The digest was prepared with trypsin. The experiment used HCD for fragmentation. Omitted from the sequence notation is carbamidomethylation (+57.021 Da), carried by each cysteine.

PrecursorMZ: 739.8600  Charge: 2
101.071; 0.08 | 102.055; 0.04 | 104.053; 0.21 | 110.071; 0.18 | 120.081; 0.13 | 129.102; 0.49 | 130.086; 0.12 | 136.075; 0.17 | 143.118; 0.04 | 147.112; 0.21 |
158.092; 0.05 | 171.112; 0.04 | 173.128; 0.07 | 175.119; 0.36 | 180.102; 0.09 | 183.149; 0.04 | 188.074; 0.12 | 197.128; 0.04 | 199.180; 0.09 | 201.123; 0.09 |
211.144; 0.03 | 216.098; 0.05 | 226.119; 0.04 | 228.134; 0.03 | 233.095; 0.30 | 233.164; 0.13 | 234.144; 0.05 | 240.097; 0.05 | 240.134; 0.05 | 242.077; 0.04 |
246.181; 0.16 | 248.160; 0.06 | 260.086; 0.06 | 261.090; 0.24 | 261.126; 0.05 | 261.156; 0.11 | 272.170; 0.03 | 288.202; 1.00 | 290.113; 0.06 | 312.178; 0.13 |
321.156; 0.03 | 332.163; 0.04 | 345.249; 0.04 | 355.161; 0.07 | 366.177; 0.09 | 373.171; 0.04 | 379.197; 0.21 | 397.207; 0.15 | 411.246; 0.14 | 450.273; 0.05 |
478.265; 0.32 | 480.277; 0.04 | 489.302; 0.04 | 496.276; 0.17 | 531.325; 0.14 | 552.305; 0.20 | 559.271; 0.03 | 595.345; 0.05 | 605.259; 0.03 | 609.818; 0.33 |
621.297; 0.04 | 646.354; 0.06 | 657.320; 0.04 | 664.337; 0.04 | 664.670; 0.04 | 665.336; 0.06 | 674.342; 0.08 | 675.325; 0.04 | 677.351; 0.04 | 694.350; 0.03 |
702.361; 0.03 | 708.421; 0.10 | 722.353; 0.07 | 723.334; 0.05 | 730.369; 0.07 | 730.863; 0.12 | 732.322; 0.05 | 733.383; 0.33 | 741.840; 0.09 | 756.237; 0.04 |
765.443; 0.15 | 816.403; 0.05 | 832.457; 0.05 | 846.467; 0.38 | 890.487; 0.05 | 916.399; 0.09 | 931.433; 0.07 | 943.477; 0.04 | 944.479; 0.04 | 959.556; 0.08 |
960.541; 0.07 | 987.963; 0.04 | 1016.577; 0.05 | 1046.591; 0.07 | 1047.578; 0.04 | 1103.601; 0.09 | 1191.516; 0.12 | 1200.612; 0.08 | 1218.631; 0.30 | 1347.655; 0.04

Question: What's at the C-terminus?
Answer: Arginine, i.e. R.

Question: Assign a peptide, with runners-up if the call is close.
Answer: MEN(+0.98)GSILSDKDLR (high)

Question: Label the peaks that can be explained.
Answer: 102.055 = immonium E, 104.053 = immonium M, 158.092 = y(1)-NH3, 173.128 = int. SI-CO, 175.119 = y(1), 201.123 = int. SI, 233.095 = a(2), 242.077 = int. N(+0.98)GS-H2O, 260.086 = int. N(+0.98)GS, 261.090 = b(2), 288.202 = y(2), 373.171 = int. N(+0.98)GSI, 480.277 = y(8)^2, 531.325 = y(4), 552.305 = y(10)^2, 609.818 = y(11)^2, 646.354 = y(5), 665.336 = y(12)-H2O^2, 674.342 = y(12)^2, 733.383 = y(6), 846.467 = y(7), 959.556 = y(8), 1046.591 = y(9), 1103.601 = y(10), 1191.516 = b(11), 1200.612 = y(11)-H2O, 1218.631 = y(11)

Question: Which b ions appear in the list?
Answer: b2 and b11.

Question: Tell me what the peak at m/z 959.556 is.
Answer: m/z 959.556 is y(8): the last 8 residues (ILSDKDLR), charge 1+.